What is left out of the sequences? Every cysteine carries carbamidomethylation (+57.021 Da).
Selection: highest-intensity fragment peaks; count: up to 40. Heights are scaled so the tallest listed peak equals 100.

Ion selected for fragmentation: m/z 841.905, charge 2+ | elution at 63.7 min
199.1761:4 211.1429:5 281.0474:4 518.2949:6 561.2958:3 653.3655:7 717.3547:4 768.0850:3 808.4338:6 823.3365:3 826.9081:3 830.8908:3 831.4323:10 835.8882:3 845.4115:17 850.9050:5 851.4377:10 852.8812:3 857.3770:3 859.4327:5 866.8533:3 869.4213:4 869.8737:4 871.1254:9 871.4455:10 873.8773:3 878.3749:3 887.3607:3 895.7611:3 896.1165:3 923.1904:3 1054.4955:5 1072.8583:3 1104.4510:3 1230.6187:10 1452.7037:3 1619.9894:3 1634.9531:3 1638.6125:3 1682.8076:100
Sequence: MVIDGINSFSLSEDR [0.60]; else anything else [0.40]
Observed mass: 1681.795 Da
What each peak is:
| m/z | ion |
|---|---|
| 1054.4955 | y9 |
| 1452.7037 | y13 |
| 1682.8076 | precursor |

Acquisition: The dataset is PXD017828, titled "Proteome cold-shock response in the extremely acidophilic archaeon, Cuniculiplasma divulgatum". Sample species: Cuniculiplasma divulgatum. Sample details: strain: S5 (JCM 30642T); material: cells; medium: modified DSMZ medium 88. The digestion used trypsin.